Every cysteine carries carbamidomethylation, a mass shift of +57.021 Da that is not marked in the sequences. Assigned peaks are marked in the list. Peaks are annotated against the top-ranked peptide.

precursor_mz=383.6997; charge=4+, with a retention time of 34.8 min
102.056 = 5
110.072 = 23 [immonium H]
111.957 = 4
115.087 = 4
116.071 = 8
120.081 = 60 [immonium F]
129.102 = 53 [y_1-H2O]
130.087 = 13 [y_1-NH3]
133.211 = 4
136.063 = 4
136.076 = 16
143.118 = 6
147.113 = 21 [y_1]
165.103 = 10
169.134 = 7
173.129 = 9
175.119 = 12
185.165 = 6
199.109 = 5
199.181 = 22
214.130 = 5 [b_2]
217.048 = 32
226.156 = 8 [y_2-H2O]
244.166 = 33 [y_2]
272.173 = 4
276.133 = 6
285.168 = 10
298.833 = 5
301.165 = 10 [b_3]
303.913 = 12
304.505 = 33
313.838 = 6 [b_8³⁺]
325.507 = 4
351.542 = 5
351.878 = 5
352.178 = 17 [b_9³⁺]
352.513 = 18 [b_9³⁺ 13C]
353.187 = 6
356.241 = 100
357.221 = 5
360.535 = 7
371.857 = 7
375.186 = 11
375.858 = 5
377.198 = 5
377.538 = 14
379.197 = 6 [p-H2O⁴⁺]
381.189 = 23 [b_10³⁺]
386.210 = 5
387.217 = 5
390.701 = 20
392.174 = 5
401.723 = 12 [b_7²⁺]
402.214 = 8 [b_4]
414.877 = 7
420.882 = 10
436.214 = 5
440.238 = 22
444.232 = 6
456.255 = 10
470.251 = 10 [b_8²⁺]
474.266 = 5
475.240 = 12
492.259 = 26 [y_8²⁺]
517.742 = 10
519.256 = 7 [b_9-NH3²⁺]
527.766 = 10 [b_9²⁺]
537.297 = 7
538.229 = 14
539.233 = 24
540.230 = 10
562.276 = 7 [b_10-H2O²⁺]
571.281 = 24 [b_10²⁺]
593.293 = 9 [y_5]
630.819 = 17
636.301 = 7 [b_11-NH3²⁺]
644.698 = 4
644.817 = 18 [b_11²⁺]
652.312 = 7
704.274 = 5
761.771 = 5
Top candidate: RGSTFRPHDSFPK
Assignment confidence: 0.99
Matched intensity: 41%; Backbone bonds with an ion: 10 of 12; Protein match: NHS-like protein 3 (Nhsl3, A2A7S8); Organism: Mus musculus; Measured neutral mass: 1530.770 Da; Order taken from the database: R1-G2, R6-P7

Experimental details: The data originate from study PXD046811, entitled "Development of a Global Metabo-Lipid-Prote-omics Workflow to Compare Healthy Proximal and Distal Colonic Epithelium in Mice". Organism of origin: Mus musculus. Sample details: genotype: wild type; health: healthy. enzyme=trypsin. Spectra were recorded on Q Exactive HF-X using HCD fragmentation.